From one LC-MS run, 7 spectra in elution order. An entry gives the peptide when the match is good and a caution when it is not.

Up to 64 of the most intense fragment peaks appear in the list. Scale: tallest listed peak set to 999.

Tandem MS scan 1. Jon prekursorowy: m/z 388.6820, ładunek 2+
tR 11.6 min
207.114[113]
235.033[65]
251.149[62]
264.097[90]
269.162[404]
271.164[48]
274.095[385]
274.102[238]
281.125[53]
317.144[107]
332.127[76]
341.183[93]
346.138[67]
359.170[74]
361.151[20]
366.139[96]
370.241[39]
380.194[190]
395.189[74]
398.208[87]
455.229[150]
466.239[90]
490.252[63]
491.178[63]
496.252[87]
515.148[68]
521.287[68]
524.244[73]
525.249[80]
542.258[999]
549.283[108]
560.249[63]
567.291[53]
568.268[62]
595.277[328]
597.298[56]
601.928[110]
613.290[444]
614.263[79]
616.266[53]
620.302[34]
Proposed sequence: YASGELH (prob. 99%)
Ion assignments:
| m/z | ion |
|---|---|
| 269.16 | y2 |
| 398.21 | y3 |
| 455.23 | y4 |
| 542.26 | y5 |
| 613.29 | y6 |
| 251.15 | y2-H2O |
| 380.19 | y3-H2O |
| 524.24 | y5-H2O |
| 595.28 | y6-H2O |
| 361.15 | b4-H2O |
| 207.11 | a2 |
| 274.10 | SGE internal |

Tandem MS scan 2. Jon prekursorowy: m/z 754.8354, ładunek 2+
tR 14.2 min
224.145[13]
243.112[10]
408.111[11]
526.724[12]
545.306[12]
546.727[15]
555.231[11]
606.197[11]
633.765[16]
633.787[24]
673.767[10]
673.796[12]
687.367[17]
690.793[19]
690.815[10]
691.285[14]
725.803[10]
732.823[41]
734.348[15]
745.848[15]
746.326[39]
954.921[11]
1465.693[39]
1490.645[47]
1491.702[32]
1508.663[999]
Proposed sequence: NQPVETDAAQQAAK, carrying a calcium ion in place of two protons (+37.947 Da) at an undetermined site (prob. 40%) or another sequence or form (prob. 60%)
Ion assignments:
| m/z | ion |
|---|---|
| 545.31 | y5 |
| 687.37 | y7 |
| 633.79 | y12 2+ |
| 243.11 | b2 |
| 526.72 | y10-H2O 2+ |
| 746.33 | parent-NH3 2+ |
| 1508.66 | parent |

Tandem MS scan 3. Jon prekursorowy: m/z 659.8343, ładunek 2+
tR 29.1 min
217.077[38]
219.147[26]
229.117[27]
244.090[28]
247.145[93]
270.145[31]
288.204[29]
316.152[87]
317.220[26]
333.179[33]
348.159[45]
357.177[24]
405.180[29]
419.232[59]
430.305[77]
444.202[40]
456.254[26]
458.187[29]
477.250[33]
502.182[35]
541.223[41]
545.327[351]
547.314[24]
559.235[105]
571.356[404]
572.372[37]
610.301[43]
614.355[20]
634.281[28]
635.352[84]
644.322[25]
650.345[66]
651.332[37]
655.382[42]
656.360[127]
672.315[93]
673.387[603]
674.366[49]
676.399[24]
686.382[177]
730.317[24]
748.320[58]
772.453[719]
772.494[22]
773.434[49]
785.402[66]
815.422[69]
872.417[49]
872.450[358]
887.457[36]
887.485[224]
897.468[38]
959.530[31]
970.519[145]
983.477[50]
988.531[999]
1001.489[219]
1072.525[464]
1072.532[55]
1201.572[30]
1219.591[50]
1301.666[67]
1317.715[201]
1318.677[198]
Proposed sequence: VFAEGEDPSVIR (prob. 99%)
Ion assignments:
| m/z | ion |
|---|---|
| 288.20 | y2 |
| 571.36 | y5 |
| 686.38 | y6 |
| 815.42 | y7 |
| 872.45 | y8 |
| 1001.49 | y9 |
| 1072.53 | y10 |
| 1219.59 | y11 |
| 610.30 | y11 2+ |
| 247.15 | b2 |
| 748.32 | b7 |
| 983.48 | y9-H2O |
| 1201.57 | y11-H2O |
| 219.15 | a2 |
| 405.18 | FAEG internal |

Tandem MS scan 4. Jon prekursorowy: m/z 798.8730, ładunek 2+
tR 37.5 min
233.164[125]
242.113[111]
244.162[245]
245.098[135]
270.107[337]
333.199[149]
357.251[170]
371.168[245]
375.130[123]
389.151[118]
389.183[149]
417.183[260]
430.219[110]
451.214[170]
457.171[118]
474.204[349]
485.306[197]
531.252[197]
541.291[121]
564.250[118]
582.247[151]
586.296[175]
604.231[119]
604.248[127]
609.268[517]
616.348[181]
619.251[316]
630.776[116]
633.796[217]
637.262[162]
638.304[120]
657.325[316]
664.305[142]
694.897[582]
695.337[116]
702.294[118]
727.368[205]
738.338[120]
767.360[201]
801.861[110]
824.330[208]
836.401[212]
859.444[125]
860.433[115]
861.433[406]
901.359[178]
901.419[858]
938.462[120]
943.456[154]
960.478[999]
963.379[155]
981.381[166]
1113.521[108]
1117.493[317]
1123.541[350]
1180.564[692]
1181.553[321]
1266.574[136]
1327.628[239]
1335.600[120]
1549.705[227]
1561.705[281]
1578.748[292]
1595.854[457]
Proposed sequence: IFAFDTPM[+15.9949]APGEQR via the M+1 peak (prob. 55%) or another sequence or form (prob. 45%)
Ion assignments:
| m/z | ion |
|---|---|
| 586.30 | y5 |
| 657.33 | y6 |
| 901.42 | y8 |
| 451.21 | y8 2+ |
| 1117.49 | y10 |
| 1335.60 | y12 |
| 695.34 | b6 |
| 938.46 | y9-CH4SO |
| 233.16 | a2 |

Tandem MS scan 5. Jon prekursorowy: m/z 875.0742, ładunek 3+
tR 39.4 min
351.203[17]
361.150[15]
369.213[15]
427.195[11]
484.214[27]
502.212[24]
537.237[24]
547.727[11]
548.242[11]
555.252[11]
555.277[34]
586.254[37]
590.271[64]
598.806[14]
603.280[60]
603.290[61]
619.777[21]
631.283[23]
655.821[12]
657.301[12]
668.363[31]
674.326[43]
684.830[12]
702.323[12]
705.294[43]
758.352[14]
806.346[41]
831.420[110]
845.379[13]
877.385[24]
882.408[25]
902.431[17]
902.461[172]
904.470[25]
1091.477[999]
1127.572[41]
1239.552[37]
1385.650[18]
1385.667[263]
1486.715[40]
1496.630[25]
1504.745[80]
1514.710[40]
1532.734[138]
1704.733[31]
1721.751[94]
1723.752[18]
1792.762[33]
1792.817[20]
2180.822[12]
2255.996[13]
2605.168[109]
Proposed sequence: APSIGELYAPQSNGFP[+15.9949]TATDPC[+57.0215]SAR (prob. 75%) or another sequence or form (prob. 25%)
Ion assignments:
| m/z | ion |
|---|---|
| 590.27 | y5 |
| 705.29 | y6 |
| 806.35 | y7 |
| 877.39 | y8 |
| 1091.48 | y10 |
| 619.78 | y11 2+ |
| 1496.63 | y14 |
| 1721.75 | y16 |
| 369.21 | b4 |
| 555.28 | b6 |
| 668.36 | b7 |
| 831.42 | b8 |
| 902.46 | b9 |
| 1127.57 | b11 |
| 1385.67 | b14 |
| 1532.73 | b15 |
| 537.24 | y10-H2O 2+ |
| 1704.73 | y16-NH3 |
| 351.20 | b4-H2O |
| 1504.75 | a15 |
| 427.20 | PQSN internal |
| 484.21 | PQSNG internal |
| 502.21 | P[+15.9949]TATD internal |
| 631.28 | PQSNGF internal |

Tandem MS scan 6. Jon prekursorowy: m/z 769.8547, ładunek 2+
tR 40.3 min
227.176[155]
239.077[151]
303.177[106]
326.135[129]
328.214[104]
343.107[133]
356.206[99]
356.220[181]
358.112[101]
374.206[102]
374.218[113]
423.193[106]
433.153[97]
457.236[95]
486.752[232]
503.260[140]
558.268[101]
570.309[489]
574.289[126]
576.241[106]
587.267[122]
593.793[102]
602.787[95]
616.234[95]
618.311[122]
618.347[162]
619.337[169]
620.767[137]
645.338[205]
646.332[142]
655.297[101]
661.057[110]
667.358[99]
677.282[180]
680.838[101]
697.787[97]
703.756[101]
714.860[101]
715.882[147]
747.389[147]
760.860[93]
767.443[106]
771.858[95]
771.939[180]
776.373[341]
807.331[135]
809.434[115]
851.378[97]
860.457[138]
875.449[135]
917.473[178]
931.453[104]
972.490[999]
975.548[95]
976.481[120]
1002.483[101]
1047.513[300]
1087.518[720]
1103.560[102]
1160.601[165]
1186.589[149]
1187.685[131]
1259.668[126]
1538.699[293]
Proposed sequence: MGFNN[+0.9840]GGLEPFAQR (prob. 65%) or MGFN[+0.9840]NGGLEPFAQR (prob. 20%) or another sequence or form (prob. 15%)
The doubt is over which residue is modified.
Ion assignments for the leading candidate:
| m/z | ion |
|---|---|
| 303.18 | y2 |
| 374.22 | y3 |
| 618.35 | y5 |
| 747.39 | y6 |
| 860.46 | y7 |
| 917.47 | y8 |
| 356.21 | y3-H2O |
| 433.15 | b4-NH3 |
| 760.86 | parent-H2O 2+ |

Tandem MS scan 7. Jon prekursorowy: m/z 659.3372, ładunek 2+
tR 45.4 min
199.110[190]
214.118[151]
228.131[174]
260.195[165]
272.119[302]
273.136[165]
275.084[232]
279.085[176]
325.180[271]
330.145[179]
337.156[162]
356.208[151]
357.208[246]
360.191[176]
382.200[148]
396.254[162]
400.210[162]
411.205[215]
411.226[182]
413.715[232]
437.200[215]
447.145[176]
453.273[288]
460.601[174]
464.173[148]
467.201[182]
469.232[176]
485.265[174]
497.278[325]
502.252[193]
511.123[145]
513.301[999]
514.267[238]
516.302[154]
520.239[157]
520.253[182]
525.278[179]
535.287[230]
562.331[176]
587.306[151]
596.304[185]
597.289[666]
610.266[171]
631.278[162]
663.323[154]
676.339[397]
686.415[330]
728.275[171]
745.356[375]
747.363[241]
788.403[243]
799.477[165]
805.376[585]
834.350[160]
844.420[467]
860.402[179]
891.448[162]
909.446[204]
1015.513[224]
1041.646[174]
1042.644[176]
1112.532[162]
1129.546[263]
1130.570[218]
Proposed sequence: GVDIGAYEPLNVA (prob. 65%) or another sequence or form (prob. 35%)
Ion assignments:
| m/z | ion |
|---|---|
| 513.30 | y5 |
| 272.12 | b3 |
| 676.34 | b7 |
| 805.38 | b8 |
| 1015.51 | b10 |
| 1129.55 | b11 |
| 1112.53 | b11-NH3 |

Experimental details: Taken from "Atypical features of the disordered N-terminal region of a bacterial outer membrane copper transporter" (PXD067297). The sample is from Caulobacter vibrioides NA1000. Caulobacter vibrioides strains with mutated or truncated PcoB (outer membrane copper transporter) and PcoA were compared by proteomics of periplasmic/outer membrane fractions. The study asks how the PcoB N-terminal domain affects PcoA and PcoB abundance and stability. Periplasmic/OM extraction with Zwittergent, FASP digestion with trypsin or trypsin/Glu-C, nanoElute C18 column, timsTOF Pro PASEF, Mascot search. Sample details: strain: NA1000; medium: PYE. The peptides result from digestion with trypsin. Spectrometer: timsTOF Pro.